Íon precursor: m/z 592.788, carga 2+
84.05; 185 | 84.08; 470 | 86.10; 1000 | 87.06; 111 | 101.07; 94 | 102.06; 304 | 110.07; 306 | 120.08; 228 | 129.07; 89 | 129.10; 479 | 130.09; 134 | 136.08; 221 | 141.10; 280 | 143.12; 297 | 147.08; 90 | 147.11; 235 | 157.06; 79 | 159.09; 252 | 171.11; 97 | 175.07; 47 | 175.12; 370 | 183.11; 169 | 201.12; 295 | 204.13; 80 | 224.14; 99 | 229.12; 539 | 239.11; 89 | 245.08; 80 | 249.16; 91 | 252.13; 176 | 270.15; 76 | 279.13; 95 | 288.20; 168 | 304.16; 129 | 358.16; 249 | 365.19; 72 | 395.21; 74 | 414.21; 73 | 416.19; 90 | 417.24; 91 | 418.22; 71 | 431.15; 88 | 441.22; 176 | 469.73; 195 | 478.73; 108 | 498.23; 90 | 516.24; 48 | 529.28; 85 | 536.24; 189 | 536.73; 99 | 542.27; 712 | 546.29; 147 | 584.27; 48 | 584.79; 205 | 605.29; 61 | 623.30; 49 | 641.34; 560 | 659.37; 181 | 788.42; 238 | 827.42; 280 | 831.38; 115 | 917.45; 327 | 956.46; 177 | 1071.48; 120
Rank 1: LDEWVTHER
Confidence in the match: very strong
PTMs: none; Molecular formula: C52H77N15O17; Cleavages seen: 8 of 8; Source protein: Histone acetyltransferase KAT5 (KAT5, Q92993); Protein's organism: Homo sapiens; Measured neutral mass: 1183.561 Da; Residues the ladder does not order: none
Interpreted peaks: {"y1 +R": 175.12, "y2 +E": 304.16, "y3 +H": 441.22, "y4 +T": 542.27, "y5 +V": 641.34, "y6 +W": 827.42, "y6++": 414.21, "y7 +E": 956.46, "y7++": 478.73, "y8 +D": 1071.48, "y8++": 536.24, "b2 +LD": 229.12, "b3 +E": 358.16, "y7-H2O++": 469.73, "a2": 201.12, "p-NH3++": 584.27, "int. TH": 239.11, "int. DE": 245.08, "int. DEW": 431.15, "int. EWVT": 516.24, "immonium E-H2O": 84.05, "immonium L/I": 86.10, "immonium E": 102.06, "immonium H": 110.07, "immonium W": 159.09}

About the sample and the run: Origin (species): Homo sapiens. Sample details: strain: LoVo. Peptides were produced with trypsin as the protease. Fragmentation: HCD.